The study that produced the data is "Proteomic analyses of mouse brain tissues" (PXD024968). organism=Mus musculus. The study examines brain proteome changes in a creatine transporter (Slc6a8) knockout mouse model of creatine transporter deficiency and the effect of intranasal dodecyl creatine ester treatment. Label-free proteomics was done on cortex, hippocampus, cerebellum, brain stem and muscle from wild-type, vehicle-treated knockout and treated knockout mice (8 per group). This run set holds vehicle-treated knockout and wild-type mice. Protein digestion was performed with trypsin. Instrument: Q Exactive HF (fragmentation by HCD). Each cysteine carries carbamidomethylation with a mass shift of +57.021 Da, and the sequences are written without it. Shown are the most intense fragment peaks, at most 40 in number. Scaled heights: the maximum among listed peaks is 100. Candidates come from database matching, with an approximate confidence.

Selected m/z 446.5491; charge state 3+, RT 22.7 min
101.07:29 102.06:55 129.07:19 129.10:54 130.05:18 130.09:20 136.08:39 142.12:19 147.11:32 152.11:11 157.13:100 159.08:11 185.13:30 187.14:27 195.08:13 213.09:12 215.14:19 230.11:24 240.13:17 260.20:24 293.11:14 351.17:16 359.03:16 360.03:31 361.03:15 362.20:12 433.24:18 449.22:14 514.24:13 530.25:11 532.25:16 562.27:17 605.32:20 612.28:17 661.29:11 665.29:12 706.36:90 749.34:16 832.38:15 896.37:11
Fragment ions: [(147.11, "y1"), (449.22, "y4"), (612.28, "y5"), (749.34, "y6"), (896.37, "y7"), (215.14, "b2"), (129.10, "y1-H2O"), (130.09, "y1-NH3"), (832.38, "y7-CH4SO"), (187.14, "a2"), (230.11, "TGA internal"), (136.08, "imm. Y")]
First choice: LTGAVM[+15.9949]HYGNMK [secure, 99%]
Monoisotopic mass: 1336.6268 Da
Precursor error: -1.0 ppm
Share of listed intensity explained: 30%
Observed mass: 1336.625 Da